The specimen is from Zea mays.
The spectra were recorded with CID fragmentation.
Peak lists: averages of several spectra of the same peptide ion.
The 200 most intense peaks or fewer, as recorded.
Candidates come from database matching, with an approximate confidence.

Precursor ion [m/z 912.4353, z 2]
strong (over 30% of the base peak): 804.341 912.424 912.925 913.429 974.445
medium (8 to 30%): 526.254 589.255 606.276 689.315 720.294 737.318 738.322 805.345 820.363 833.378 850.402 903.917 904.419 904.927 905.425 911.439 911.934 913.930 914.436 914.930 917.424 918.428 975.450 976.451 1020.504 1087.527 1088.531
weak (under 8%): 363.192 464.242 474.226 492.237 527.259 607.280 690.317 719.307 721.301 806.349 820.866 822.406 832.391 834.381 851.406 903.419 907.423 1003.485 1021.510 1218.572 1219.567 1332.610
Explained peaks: 363.192 y3 +TSR | 526.254 y4 +Y | 689.315 y5 +Y | 804.341 y6 +N[+0.9840] | 917.424 y7 +L | 974.445 y8 +G | 1087.527 y9 +L | 1218.572 y10 +M | 1332.610 y11 +N | 820.363 y14 2+ +GSY | 492.237 b5 | 606.276 b6 +N | 737.318 b7 +M | 850.402 b8 +L | 907.423 b9 +G | 1020.504 b10 +L | 474.226 b5-H2O | 589.255 b6-NH3 | 719.307 b7-H2O | 720.294 b7-NH3 | 832.391 b8-H2O | 833.378 b8-NH3 | 1003.485 b10-NH3 | 464.242 a5 | 822.406 a8 | 903.419 p-H2O 2+ | 912.424 p 2+ | 527.259 y4 isotope | 607.280 b6 isotope | 690.317 y5 isotope | 721.301 b7-NH3 isotope | 738.322 b7 isotope | 805.345 y6 isotope | 806.349 y6 2nd isotope | 820.866 y14 2+ isotope | 834.381 b8-NH3 isotope | 851.406 b8 isotope | 903.917 p-H2O 2+ isotope | 904.419 p-H2O 2+ 2nd isotope | 904.927 p-H2O 2+ 3rd isotope | 912.925 p 2+ isotope | 913.429 p 2+ 2nd isotope | 913.930 p 2+ 3rd isotope | 918.428 y7 isotope | 975.450 y8 isotope | 976.451 y8 2nd isotope | 1021.510 b10 isotope | 1088.531 y9 isotope | 1219.567 y10 isotope
Proposed peptide: LAGSYNMLGLN[+0.9840]YYTSR, probability 0.99
Modifications: deamidation on N11
Elemental formula: C81H122N20O26S
Order not fixed by the main ion series: L1-A2, G3-Y5, T14-R16